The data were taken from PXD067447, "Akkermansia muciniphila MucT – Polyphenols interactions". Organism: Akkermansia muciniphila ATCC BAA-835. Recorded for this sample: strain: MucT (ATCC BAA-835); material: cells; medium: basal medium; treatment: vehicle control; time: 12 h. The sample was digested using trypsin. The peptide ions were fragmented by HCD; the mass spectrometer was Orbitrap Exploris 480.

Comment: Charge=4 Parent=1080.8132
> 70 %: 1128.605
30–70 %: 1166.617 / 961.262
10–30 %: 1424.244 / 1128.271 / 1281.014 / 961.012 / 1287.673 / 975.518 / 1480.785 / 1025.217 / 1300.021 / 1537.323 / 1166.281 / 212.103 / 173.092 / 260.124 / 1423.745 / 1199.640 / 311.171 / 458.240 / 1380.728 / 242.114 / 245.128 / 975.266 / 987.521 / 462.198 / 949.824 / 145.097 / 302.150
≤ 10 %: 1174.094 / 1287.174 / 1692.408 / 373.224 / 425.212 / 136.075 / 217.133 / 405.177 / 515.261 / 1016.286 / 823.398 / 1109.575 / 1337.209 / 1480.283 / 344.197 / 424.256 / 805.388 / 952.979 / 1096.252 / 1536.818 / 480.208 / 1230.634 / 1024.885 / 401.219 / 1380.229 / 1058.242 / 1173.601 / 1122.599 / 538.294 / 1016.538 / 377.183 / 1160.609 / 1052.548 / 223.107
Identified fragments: 136.075 (imm. Y), 145.097 (a2), 173.092 (b2), 242.114 (b3-H2O), 245.128 (y2-NH3), 260.124 (b3), 302.150 (internal GPF), 311.171 (internal VNP), 344.197 (internal PFV), 401.219 (internal GPFV), 405.177 (b4-H2O), 424.256 (internal PNVL), 458.240 (internal PFVN), 462.198 (b5-H2O), 480.208 (b5), 805.388 (b8-H2O), 823.398 (b8), 952.979 (y16 2+), 1024.885 (y27 3+), 1025.217 (y27 3+ isotope), 1052.548 (y18 2+), 1109.575 (y19 2+), 1128.271 (y30 3+), 1128.605 (y30 3+ isotope), 1166.281 (y31 3+), 1166.617 (y31 3+ isotope), 1173.601 (y20 2+), 1174.094 (y20 2+ isotope), 1199.640 (b23-NH3 2+), 1287.174 (y22 2+), 1287.673 (y11-NH3), 1380.229 (y24 2+), 1380.728 (y24 2+ isotope), 1423.745 (y25 2+), 1424.244 (y25 2+ isotope), 1480.283 (y26 2+), 1480.785 (y26 2+ isotope), 1536.818 (y27 2+), 1537.323 (y27 2+ isotope)
Match: TASYGPFVNPNVLLSSVNLQNAKTQEELQSLLERAMNSR as its M+1 isotope
Posterior probability: 75%
Other possibilities: TASYGPFVNPNVLLSSVNLQ[Deamidated]NAKTQEELQSLLERAMNSR - 5%